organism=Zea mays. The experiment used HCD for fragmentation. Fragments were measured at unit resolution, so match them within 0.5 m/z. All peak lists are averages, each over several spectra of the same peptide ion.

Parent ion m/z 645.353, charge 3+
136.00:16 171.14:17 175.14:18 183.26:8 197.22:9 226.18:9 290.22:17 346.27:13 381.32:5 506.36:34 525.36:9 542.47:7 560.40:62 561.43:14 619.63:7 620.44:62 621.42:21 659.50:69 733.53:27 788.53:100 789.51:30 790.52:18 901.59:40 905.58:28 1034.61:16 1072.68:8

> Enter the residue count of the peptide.
The peptide has 18 residues.

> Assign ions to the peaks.
175.14	y1
290.22	b3-H2O
346.27	y3
506.36	b5
542.47	y5-H2O
560.40	y5
561.43	y5 M+1
620.44	b6
621.42	b6 M+1
659.50	y6
733.53	b7
788.53	y7
789.51	y7 M+1
901.59	y8
905.58	b9

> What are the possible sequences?
HAVVVNLGDQLEVITNGR
Est. probability: 99%

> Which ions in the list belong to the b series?
b5, b6, b7 and b9.

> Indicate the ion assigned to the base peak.
Peak at m/z 788.53, assigned y7: the last 7 residues (EVITNGR), charge 1+.